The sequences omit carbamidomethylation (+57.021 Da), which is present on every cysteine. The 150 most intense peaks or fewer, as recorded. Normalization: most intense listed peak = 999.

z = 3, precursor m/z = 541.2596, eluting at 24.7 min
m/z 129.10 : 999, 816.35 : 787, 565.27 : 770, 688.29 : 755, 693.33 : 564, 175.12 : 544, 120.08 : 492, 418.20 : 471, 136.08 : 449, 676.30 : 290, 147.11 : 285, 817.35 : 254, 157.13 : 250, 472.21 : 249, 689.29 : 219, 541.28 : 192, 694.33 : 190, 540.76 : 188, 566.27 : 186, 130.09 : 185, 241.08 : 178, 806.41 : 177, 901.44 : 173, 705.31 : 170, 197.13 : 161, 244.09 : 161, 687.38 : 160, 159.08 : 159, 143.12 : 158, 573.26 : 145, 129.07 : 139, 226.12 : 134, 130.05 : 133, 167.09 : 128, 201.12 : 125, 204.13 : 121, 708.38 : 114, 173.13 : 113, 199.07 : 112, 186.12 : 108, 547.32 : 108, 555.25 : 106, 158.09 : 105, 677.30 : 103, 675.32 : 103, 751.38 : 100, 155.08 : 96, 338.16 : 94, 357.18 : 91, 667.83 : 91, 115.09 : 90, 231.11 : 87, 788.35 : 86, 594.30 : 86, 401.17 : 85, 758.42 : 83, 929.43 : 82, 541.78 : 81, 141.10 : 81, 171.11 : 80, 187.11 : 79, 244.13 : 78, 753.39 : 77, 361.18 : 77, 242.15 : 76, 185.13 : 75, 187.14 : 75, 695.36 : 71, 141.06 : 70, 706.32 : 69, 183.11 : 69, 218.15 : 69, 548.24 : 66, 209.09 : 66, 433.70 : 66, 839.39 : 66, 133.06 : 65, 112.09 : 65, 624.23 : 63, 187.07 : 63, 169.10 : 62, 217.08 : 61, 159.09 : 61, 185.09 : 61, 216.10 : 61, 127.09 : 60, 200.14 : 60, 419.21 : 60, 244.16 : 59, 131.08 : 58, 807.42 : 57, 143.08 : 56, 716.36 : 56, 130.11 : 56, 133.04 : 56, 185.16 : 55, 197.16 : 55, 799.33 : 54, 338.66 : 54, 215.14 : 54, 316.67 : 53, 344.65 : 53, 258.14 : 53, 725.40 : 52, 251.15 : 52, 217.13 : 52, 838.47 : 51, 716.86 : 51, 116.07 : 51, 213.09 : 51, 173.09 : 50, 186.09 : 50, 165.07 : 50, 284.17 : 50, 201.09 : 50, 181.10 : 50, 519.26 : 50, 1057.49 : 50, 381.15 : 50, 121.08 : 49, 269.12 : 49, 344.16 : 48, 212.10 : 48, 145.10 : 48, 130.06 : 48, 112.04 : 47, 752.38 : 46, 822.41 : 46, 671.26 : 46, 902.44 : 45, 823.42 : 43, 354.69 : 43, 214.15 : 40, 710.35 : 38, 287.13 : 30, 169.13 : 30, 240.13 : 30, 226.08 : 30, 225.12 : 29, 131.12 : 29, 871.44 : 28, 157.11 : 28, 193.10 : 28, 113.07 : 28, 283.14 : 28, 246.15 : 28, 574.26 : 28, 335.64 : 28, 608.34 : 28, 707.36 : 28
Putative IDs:
1. RAEDTDQIQFGGER | 99%
Chemical formula: C66H104N22O26
Matched intensity: 50%
Backbone bonds with an ion: 9 of 13
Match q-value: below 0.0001
Protein: Uncharacterized protein (PHATRDRAFT_49871, B7GC50)
Protein positions: 40-53
Ion assignments: 816.35 is b7; 565.27 is y5; 688.29 is b6; 693.33 is y6; 175.12 is y1; 120.08 is imm(F); 418.20 is y4; 676.30 is y6-NH3; 817.35 is b7 iso1; 472.21 is b4; 689.29 is b6 iso1; 694.33 is y6 iso1; 566.27 is y5 iso1; 806.41 is y7; 901.44 is a8; 244.09 is int DQ; 159.08 is int GE-CO; 573.26 is b5; 199.07 is int DT-H2O; 555.25 is b5-H2O; 158.09 is y1-NH3; 677.30 is y6-NH3 iso1; 675.32 is y6-H2O; 338.16 is y6-H2O++; 357.18 is int DQI; 788.35 is a7; 401.17 is y4-NH3; 929.43 is b8; 361.18 is y3; 242.15 is int QI; 548.24 is y5-NH3; 112.09 is imm(R-NH3); 187.07 is int GE; 217.08 is int DT; 216.10 is int DQ-CO; 419.21 is y4 iso1; 807.42 is y7 iso1; 338.66 is y6-H2O++ iso1; 344.65 is b6++; 173.09 is int AE-CO; 201.09 is int AE; 181.10 is y3++; 1057.49 is b9; 121.08 is imm(F) iso1; 344.16 is y3-NH3; 671.26 is b6-NH3; 902.44 is a8 iso1; 214.15 is int QI-CO; 287.13 is b5++; 157.11 is y1-H2O; 283.14 is y5++; 574.26 is b5 iso1; 335.64 is b6-H2O++

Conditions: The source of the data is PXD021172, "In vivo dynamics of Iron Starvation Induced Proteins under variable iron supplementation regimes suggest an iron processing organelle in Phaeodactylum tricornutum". Sample organism: Phaeodactylum tricornutum. Sample conditions: material: cells. The protease used was trypsin. The measurements were made on Q Exactive Plus.